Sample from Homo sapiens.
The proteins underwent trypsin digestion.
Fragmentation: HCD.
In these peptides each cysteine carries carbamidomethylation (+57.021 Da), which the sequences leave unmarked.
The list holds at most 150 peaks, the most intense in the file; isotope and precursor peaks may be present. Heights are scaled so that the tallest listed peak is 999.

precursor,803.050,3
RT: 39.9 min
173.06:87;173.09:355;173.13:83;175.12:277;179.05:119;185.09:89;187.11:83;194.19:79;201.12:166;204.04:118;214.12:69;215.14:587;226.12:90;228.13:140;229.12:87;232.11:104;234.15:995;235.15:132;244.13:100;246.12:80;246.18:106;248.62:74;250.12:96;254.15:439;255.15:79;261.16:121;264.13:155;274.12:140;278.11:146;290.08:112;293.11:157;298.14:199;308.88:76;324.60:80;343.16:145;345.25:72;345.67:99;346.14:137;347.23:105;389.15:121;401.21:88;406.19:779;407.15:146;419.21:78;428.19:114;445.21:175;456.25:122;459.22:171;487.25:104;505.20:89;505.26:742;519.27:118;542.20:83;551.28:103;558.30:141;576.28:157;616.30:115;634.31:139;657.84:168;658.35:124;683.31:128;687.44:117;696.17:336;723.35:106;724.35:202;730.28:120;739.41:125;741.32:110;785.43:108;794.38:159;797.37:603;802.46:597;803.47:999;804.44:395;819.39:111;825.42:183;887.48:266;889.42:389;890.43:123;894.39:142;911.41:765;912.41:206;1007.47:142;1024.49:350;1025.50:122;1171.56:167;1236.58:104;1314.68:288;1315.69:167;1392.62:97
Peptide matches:
* ATVECVKDQFGFINYEVGDSK picked at isotope +1 90%
Mods: only the fixed ones | Bonds covered: 10 of 20 | From protein: Cold shock domain-containing protein E1 (CSDE1, O75534) | Residues: 676-696 | Stretches of unproven order: A1-T2, V3-E4, C5-G11, G18-D19, S20-K21
Identified fragments:
ion	m/z
int(GD)	173.06
b2	173.09
int(TV-CO)	173.13
int(TV)	201.12
int(IN)	228.13
int(VE)	229.12
y2	234.15
y2 M+1	235.15
y5-H2O 2+	244.13
int(NY-CO)	250.12
b3-H2O	254.15
b3-H2O M+1	255.15
int(NY)	278.11
int(EC)	290.08
int(YE)	293.11
b4	401.21
y4	406.19
y5-H2O	487.25
y5	505.26
y6-H2O	616.30
y6	634.31
b12-NH3 2+	683.31
y7	797.37
y8-NH3	894.39
y8	911.41
y8 M+1	912.41
y9-NH3	1007.47
y9	1024.49
y9 M+1	1025.50
y10	1171.56